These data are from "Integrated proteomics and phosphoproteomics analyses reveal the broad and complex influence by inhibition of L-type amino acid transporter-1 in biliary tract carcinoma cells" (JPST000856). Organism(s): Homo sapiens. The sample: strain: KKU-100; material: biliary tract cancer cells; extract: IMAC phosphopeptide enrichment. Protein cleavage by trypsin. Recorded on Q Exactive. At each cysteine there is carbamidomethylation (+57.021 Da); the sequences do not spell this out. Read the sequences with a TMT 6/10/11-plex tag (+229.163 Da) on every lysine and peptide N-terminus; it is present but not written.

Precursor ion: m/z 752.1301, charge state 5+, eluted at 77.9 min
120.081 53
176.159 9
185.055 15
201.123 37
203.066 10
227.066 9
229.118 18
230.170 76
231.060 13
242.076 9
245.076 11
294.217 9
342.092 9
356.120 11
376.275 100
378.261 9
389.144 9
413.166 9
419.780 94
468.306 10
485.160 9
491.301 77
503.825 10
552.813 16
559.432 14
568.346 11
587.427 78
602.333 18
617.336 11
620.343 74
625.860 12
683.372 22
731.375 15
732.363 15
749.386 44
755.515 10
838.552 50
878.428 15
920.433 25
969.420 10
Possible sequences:
1. KPAT(ph)PAEDDEDDDIDLFGS(ph)DNEEEDK, firm
Molecular formula: C143[13C]12H239N32[15N]3O68P2
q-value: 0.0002
Taxon: Homo sapiens
Precursor neutral mass: 3755.614 Da
Fragment annotation: y1 at 376.275, y2 at 491.301, y3 at 620.343, y4 at 749.386, y5 at 878.428, b1 at 587.427, b1(2+) at 294.217, b3 at 755.515, b3(2+) at 378.261, b6(2+) at 552.813, b7(2+) at 617.336, b9(2+) at 732.363, b13(2+) at 969.420, y3-H2O at 602.333, y4-H2O at 731.375, b4-H3PO4 at 838.552, b4-H3PO4(2+) at 419.780, b5-H3PO4(2+) at 468.306, b6-H3PO4(2+) at 503.825, b7-H3PO4(2+) at 568.346, b8-H3PO4(2+) at 625.860, b9-H3PO4(2+) at 683.372, b13-H3PO4(2+) at 920.433, a1 at 559.432, int(DI-CO) at 201.123, int(DD-CO) at 203.066, int(ED-H2O) at 227.066, int(DI) at 229.118, int(DD) at 231.060, int(ED) at 245.076, int(PAED) at 413.166, imm. F at 120.081, intact tag at 230.170